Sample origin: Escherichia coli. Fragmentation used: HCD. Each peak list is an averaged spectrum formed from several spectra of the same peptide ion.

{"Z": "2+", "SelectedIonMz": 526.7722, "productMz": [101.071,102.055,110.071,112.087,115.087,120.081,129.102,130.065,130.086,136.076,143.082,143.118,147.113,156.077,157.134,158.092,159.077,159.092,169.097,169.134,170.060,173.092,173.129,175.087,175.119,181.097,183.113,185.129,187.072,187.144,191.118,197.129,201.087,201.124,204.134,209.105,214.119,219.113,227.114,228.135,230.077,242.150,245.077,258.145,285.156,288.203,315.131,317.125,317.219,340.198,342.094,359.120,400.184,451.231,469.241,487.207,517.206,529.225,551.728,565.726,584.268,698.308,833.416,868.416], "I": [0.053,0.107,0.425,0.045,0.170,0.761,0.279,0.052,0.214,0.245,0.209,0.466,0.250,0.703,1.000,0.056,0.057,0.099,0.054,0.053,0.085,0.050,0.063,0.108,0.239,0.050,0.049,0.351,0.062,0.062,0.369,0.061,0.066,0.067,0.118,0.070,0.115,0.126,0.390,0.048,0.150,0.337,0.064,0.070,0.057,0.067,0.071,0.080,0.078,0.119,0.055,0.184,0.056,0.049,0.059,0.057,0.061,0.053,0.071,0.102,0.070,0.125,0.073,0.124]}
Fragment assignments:
imm(E)	102.055
imm(H)	110.071
y1	156.077
a2	157.134
b2	185.129
y2-18	209.105
y2	227.114
b3	242.150
int GLN	285.156
y3	340.198
int NDE	359.120
int GLND	400.184
y4-18	451.231
y4	469.241
y5	584.268
y6	698.308
y8	868.416
Proposed peptide: ALGLNDELAH
Certainty: 99%
Other candidates: none
Modified residues: none
Formula: C45H73N13O16
Calculated monoisotopic mass: 1051.5298 Da
Explained intensity: 42%
From protein: Cysteine desulfurase IscS (iscS, P0A6B7)
Organism: Escherichia coli
Order not fixed by the main ion series: A1-L2